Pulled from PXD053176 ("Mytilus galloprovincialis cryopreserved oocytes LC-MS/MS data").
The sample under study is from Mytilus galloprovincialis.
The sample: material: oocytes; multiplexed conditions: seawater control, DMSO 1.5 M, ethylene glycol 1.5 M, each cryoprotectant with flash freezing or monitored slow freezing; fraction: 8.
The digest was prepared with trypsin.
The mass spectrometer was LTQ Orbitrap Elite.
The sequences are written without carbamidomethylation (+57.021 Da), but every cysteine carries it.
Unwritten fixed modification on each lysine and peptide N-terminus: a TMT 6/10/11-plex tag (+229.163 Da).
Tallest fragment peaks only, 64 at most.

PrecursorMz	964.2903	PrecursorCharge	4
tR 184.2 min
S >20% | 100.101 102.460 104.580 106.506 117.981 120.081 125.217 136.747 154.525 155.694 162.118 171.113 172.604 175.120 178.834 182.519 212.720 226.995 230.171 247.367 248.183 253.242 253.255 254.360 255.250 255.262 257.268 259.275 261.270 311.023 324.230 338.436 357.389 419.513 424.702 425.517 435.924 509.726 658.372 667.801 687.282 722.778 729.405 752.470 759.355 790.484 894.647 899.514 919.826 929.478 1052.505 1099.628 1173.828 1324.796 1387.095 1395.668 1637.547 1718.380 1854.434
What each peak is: y(1) at 175.120, y(5) at 658.372, y(6) at 729.405, y(8) at 899.514, y(10) at 1099.628, b(8) at 1324.796, b(11)^2+ at 790.484, imm F at 120.081, cleaved tag at 230.171
Proposed peptides: {"LKPPFPADVGVFGCPTTVANVETVAVAPIICR": 0.60}
Precursor neutral mass: 3853.132 Da